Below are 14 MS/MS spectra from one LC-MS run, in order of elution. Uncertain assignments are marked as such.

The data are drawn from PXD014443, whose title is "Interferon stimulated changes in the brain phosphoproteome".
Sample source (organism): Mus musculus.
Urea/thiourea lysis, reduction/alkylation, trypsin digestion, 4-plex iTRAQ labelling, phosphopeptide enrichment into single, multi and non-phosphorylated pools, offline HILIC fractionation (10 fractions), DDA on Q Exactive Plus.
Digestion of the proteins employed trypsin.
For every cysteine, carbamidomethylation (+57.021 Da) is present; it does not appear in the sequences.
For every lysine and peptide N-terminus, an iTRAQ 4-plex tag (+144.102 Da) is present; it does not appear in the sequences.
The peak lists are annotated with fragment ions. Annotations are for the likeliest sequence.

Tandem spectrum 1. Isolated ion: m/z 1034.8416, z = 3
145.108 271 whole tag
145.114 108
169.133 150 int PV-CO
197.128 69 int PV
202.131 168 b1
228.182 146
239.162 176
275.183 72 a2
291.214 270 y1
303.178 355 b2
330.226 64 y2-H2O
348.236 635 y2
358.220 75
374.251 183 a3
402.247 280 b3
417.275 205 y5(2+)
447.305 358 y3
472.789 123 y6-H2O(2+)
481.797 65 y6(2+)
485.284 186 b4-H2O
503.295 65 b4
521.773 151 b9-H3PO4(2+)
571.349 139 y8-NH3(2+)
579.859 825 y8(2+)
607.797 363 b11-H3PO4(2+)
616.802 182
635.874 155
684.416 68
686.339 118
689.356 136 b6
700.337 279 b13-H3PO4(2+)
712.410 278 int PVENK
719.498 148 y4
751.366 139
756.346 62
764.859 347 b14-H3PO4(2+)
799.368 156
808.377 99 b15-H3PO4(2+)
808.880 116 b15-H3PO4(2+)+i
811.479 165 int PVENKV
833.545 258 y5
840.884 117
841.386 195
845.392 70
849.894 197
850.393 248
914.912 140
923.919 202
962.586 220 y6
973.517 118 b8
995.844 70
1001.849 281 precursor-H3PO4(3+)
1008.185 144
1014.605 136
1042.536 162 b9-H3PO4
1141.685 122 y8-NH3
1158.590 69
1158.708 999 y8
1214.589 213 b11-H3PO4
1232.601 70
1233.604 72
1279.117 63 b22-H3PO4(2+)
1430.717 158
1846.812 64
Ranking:
- GTVTGERQS(+79.97)GDGQESTEPVENKVGK with an M+1 precursor	confident, 99%
Formula: C116[13C]9H210N36[15N]3O50P

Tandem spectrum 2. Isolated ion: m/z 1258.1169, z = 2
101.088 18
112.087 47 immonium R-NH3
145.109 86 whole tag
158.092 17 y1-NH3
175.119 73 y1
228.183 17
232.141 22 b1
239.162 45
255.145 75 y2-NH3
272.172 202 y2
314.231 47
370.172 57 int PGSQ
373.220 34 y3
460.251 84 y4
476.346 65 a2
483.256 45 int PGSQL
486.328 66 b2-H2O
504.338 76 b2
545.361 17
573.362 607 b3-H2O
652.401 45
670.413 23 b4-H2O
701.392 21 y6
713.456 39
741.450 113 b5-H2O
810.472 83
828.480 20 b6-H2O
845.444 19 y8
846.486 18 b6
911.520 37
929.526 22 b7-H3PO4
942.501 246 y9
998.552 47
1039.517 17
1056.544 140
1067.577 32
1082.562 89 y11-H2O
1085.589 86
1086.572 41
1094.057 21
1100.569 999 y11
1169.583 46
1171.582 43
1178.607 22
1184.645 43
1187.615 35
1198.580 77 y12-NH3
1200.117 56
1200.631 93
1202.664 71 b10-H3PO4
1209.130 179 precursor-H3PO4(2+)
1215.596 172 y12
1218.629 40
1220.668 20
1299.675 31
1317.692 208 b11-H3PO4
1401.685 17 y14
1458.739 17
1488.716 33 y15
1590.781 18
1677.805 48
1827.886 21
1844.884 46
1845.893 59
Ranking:
- SKSPAST(+79.97)SSVN(+0.98)GTPGSQLSTPR	probable, 90%
Formula: C95[13C]6H172N29[15N]2O41P

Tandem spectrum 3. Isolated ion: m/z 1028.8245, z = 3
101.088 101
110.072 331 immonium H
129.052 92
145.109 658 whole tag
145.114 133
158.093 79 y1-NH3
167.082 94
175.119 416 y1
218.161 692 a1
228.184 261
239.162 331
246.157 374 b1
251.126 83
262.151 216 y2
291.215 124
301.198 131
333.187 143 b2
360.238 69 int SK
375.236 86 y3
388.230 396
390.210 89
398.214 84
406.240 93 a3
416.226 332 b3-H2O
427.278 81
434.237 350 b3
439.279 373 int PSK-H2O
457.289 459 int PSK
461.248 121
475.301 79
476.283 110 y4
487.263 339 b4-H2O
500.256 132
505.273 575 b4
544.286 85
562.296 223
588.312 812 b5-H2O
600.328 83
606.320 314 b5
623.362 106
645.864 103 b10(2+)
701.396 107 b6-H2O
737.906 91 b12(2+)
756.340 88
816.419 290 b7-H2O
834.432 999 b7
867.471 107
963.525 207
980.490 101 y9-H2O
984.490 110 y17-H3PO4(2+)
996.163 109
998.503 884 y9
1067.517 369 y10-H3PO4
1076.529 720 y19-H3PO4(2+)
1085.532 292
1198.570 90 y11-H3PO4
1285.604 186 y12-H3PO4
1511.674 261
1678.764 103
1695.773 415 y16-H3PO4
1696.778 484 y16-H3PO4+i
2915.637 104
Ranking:
- TSTATIDPSKPSPESMS(+79.97)PNSSHTLSR with an M+1 precursor	likely, 80%
- TSTATIDPSKPSPES(+79.97)MSPNSSHTLSR with an M+1 precursor	unlikely, 10%
The doubt is over which residue is modified.

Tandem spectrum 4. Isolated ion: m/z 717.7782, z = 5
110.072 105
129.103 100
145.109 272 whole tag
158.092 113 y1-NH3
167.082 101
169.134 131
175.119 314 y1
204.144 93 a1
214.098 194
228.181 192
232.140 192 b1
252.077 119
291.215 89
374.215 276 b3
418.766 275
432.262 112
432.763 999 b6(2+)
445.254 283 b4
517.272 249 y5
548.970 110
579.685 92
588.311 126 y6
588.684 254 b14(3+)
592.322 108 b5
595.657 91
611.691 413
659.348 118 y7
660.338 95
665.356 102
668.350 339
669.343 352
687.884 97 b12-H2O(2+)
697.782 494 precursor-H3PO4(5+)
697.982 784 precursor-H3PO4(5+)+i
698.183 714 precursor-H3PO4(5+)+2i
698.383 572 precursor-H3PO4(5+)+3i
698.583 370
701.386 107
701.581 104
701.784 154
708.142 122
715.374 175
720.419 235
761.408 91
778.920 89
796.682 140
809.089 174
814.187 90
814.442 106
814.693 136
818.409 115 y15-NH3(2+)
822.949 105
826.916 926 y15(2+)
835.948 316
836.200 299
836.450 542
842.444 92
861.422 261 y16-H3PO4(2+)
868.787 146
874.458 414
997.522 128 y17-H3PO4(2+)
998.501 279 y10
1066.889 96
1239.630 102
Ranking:
- SAAAFKPVGSTSVKS(+79.97)PSWQRPNQAAPSTGR with an M+2 precursor	probable, 85%
- none of these	unlikely, 15%
Formula: C145[13C]9H249N45[15N]3O48P

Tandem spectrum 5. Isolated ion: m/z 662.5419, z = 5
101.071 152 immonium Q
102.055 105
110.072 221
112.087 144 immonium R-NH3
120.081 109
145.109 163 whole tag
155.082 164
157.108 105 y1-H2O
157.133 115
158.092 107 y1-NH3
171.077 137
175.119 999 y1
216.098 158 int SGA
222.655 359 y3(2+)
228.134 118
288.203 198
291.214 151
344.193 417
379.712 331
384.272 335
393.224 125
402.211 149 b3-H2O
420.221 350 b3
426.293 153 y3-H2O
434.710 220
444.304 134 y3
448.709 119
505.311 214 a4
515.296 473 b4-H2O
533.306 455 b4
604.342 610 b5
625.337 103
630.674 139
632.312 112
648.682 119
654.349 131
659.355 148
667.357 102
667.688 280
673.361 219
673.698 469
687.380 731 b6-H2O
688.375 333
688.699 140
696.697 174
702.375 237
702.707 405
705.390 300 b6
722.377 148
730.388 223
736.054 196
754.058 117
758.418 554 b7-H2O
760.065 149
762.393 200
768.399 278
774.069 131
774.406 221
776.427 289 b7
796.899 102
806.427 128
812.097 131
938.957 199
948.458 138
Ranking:
- TSSIATALNT(+79.97)SGAGGSRPAQAVRASNPDLRR with an M+2 precursor	unlikely, 15%
- TSSIATALNTS(+79.97)GAGGSRPAQAVRASNPDLRR with an M+2 precursor	unlikely, 15%
- TSSIATALNTSGAGGS(+79.97)RPAQAVRASNPDLRR with an M+2 precursor	unlikely, 10%
- TSSIATALNTSGAGGSRPAQAVRAS(+79.97)NPDLRR with an M+2 precursor	unlikely, 10%
- none of these	possible, 50%
The doubt is over which residue is modified.

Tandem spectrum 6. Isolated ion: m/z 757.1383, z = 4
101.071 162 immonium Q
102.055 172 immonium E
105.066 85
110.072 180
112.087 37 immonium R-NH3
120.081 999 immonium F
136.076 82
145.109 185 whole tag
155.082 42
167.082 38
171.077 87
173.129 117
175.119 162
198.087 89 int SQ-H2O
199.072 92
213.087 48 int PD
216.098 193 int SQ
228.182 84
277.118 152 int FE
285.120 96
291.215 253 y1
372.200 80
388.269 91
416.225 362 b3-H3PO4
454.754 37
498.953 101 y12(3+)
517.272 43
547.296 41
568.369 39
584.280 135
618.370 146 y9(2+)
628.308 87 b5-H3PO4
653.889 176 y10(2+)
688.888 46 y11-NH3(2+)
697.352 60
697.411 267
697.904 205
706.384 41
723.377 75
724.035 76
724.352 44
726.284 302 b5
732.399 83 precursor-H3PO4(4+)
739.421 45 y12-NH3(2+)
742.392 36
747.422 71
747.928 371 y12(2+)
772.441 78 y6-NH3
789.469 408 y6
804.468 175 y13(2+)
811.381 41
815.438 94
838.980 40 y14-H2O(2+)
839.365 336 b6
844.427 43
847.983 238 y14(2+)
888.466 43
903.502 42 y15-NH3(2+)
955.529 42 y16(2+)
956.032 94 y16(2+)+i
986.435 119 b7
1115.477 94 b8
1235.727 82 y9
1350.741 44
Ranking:
- TTS(+79.97)PDLFESQSLTSASSKPSSARK with an M+1 precursor	likely, 75%
- TT(+79.97)SPDLFESQSLTSASSKPSSARK with an M+1 precursor	unlikely, 15%
- T(+79.97)TSPDLFESQSLTSASSKPSSARK with an M+1 precursor	unlikely, 5%
The doubt is over which residue is modified.

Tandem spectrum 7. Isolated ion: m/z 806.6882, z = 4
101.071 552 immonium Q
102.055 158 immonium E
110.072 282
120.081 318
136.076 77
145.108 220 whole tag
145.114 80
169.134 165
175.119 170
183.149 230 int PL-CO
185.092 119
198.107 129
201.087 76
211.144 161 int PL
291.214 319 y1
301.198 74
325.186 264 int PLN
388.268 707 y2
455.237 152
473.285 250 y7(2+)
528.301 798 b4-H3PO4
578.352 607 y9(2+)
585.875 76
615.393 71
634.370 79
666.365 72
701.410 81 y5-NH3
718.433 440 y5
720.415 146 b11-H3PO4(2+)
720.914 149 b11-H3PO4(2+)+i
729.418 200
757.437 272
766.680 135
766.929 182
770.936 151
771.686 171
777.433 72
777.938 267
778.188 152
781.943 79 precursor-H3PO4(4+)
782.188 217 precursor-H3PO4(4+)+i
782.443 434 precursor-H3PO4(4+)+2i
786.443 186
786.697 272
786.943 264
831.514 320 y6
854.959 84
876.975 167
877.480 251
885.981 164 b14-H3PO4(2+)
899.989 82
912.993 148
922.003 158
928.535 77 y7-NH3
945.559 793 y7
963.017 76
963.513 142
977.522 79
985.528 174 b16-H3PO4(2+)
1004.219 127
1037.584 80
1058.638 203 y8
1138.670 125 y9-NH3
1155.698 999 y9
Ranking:
- RGTS(+79.97)PVTQVKDETTAQPLNLSSRPK with an M+1 precursor	likely, 75%
- RGT(+79.97)SPVTQVKDETTAQPLNLSSRPK with an M+1 precursor	unlikely, 10%
- none of these	unlikely, 15%
The doubt is over which residue is modified.

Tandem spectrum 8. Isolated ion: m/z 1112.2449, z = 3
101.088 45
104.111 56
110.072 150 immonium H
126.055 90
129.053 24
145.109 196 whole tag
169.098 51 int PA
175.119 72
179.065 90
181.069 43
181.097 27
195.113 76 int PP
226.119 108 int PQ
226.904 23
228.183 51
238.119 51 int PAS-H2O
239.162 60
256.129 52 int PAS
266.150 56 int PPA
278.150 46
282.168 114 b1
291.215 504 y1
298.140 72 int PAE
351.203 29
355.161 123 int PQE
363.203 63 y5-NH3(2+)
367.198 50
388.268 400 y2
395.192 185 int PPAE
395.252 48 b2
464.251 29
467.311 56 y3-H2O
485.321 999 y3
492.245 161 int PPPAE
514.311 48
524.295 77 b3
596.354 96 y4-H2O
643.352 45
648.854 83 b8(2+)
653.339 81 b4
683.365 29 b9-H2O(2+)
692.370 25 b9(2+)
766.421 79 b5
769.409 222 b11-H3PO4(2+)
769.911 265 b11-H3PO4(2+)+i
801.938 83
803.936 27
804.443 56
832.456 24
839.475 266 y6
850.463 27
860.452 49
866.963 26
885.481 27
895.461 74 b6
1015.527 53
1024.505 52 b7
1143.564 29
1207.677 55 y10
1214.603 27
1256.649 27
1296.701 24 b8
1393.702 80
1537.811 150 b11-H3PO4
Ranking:
- HLEELEEKSAT(+79.97)PPPAEPASLPQEPPK with an M+1 precursor	probable, 85%
- HLEELEEKS(+79.97)ATPPPAEPASLPQEPPK with an M+1 precursor	unlikely, 10%
The doubt is over which residue is modified.
Formula: C137[13C]9H234N34[15N]3O49P

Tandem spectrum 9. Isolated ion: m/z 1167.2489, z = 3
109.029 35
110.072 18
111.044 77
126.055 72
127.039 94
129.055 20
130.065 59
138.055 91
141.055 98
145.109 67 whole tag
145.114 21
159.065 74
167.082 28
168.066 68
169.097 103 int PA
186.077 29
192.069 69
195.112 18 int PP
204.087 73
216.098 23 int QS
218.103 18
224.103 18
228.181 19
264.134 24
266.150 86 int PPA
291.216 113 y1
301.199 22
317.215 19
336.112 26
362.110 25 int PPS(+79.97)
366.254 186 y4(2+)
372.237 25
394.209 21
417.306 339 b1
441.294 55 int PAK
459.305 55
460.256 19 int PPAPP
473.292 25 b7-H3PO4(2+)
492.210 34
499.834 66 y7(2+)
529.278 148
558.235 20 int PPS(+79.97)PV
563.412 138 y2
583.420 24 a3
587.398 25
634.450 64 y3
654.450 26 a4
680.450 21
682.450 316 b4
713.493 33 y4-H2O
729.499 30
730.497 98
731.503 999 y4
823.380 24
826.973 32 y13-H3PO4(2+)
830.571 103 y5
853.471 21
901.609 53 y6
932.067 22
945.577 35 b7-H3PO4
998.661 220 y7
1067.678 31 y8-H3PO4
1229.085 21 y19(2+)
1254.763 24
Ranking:
- KPPAPPS(+79.97)PVQSQS(+79.97)PSTNWS(+79.97)PAVPAKK	likely, 65%
- KPPAPPS(+79.97)PVQS(+79.97)QSPSTNWS(+79.97)PAVPAKK	unlikely, 15%
- none of these	unlikely, 20%
The doubt is over which residue is modified.

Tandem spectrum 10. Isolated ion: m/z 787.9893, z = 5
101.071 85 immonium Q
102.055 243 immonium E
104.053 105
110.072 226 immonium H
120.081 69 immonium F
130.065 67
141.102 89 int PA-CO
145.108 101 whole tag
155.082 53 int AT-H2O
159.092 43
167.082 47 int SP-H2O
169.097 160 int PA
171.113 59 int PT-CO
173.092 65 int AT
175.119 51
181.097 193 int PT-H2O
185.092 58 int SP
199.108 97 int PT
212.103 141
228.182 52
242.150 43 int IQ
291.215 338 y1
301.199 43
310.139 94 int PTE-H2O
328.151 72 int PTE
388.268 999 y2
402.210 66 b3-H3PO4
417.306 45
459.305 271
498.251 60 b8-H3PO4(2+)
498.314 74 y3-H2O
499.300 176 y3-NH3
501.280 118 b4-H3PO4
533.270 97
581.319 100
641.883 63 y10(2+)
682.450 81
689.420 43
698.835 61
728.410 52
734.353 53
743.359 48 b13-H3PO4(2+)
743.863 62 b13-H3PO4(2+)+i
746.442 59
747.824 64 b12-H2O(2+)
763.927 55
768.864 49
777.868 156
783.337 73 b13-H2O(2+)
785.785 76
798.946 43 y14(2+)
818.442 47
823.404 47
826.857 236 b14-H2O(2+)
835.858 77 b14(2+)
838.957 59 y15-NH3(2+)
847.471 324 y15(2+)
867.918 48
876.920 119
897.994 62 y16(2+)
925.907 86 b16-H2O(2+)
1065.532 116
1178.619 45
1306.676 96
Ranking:
- TS(+79.97)SVVEEHFQGSASPTEAATPAAGDRSPALEIQPK with an M+2 precursor	unlikely, 30%
- TSS(+79.97)VVEEHFQGSASPTEAATPAAGDRSPALEIQPK with an M+2 precursor	unlikely, 30%
- T(+79.97)SSVVEEHFQGSASPTEAATPAAGDRSPALEIQPK with an M+2 precursor	unlikely, 25%
The doubt is over which residue is modified.

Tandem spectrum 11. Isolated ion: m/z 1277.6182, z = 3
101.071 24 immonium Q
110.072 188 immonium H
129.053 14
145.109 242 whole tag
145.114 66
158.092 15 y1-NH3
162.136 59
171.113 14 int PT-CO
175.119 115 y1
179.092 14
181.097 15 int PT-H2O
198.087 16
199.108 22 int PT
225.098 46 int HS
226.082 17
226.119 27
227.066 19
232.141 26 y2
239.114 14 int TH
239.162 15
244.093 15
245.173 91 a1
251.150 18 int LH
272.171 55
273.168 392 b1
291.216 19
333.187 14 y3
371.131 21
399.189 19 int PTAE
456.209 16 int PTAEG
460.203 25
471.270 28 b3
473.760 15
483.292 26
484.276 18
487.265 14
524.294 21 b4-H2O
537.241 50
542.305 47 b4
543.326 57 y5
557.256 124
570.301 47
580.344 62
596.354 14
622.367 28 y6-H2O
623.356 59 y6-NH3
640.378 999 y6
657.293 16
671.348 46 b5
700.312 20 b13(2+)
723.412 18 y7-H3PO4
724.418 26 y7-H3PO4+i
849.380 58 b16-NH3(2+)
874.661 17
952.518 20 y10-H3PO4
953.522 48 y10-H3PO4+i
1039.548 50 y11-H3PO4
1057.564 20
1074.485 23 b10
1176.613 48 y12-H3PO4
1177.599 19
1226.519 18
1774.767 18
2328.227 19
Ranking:
- QPTAEGSGSDTHSVESLTAQNLSLHSGTAT(+79.97)PPLTGR with an M+2 precursor	likely, 80%
- none of these	unlikely, 20%

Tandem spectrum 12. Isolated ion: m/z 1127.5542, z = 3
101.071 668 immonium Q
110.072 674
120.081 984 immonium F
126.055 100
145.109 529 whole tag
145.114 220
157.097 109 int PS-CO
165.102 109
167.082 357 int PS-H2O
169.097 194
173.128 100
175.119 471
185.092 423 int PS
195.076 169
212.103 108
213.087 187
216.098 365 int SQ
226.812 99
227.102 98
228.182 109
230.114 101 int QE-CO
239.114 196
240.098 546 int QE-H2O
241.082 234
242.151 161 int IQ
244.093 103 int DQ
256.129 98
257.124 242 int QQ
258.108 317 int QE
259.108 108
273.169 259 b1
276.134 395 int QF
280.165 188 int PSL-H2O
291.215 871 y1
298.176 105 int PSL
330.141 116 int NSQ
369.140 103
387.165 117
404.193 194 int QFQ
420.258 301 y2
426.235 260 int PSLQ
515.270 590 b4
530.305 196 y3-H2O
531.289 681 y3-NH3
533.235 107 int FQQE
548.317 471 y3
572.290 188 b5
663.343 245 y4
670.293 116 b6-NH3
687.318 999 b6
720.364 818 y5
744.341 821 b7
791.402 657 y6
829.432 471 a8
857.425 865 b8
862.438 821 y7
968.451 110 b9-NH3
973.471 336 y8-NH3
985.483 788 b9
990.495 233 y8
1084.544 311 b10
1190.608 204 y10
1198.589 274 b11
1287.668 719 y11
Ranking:
- QGGQGDGIQVNSQFQQEFPSLQAAGDQEK with an M+1 precursor	likely, 70%
- QGGQGDGIQVNSQFQ(+0.98)QEFPSLQAAGDQEK	unlikely, 10%
- QGGQGDGIQVNSQFQQ(+0.98)EFPSLQAAGDQEK	unlikely, 10%
- QGGQGDGIQVNSQ(+0.98)FQQEFPSLQAAGDQEK	unlikely, 5%
The extra dalton could be deamidation or an isotope peak.

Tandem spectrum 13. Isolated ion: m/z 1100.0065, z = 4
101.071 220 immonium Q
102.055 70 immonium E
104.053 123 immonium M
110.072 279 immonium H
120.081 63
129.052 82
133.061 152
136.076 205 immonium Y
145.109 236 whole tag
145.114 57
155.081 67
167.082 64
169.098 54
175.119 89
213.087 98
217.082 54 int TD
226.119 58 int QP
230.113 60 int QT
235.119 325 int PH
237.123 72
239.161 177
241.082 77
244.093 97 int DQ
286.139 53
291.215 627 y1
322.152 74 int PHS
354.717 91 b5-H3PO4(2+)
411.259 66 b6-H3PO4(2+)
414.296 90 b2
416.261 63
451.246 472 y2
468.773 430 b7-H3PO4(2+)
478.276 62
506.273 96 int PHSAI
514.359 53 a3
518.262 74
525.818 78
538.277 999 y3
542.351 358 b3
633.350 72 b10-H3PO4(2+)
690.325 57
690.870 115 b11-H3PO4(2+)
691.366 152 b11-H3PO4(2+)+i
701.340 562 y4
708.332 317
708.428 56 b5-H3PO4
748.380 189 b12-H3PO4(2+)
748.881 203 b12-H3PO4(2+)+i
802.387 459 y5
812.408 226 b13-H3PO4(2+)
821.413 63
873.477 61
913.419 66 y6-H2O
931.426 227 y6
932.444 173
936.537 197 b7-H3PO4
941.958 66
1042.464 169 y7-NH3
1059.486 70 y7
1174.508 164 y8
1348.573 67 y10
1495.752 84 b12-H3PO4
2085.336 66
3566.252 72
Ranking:
- IRQPS(+79.97)IDLTDDDQTSSVPHSAISDIMSSDQETYSCK with an M+2 precursor	confident, 99%
Formula: C173[13C]6H289N48[15N]2O72PS2

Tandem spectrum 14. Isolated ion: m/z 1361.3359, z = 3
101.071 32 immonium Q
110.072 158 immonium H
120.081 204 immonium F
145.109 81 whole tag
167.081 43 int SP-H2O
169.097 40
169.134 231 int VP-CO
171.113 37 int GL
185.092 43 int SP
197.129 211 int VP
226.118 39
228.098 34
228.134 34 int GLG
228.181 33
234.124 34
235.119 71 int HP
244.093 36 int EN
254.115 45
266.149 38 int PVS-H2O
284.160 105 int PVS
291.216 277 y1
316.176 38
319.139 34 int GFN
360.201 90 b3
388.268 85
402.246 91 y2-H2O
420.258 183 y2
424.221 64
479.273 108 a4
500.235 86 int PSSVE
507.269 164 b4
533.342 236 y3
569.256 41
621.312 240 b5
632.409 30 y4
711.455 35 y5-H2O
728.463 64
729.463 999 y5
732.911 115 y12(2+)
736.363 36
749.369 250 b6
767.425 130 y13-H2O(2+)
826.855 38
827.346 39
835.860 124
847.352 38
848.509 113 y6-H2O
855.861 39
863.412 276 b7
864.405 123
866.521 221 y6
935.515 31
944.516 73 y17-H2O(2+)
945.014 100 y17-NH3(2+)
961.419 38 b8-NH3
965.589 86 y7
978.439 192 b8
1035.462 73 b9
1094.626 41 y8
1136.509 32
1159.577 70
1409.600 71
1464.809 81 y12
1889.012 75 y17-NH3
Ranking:
- GTGFNQNN(+0.98)GT(+79.97)GSENFGLGVVPVSASPSSVEVHPVLEK with an M+1 precursor	likely, 80%
- none of these	unlikely, 20%